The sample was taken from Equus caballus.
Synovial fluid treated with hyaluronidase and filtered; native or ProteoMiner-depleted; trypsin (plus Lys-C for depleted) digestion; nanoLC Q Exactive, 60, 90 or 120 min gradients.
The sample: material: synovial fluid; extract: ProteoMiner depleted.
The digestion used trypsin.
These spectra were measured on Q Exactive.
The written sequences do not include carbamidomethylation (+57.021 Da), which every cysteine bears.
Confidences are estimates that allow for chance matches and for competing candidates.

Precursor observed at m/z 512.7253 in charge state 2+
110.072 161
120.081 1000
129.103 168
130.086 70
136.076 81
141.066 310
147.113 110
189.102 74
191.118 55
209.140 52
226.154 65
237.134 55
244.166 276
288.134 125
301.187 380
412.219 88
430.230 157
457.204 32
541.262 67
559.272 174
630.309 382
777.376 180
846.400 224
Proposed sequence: ACFSEEGPK, probability 99%
Mods: only the fixed ones | Formula: C43H65N11O16S | Mass error: +2.8 ppm | Protein: Afamin (AFM, F7B3I5) | Taxon: Equus caballus | Specificity: one end was not made by the enzyme | Stretches of unproven order: A1-S4
Marked peaks:
| m/z | ion |
|---|---|
| 147.113 | y1 |
| 244.166 | y2 |
| 301.187 | y3 |
| 430.230 | y4 |
| 559.272 | y5 |
| 129.103 | y1-H2O |
| 130.086 | y1-NH3 |
| 226.154 | y2-H2O |
| 412.219 | y4-H2O |
| 541.262 | y5-H2O |
| 120.081 | imm(F) |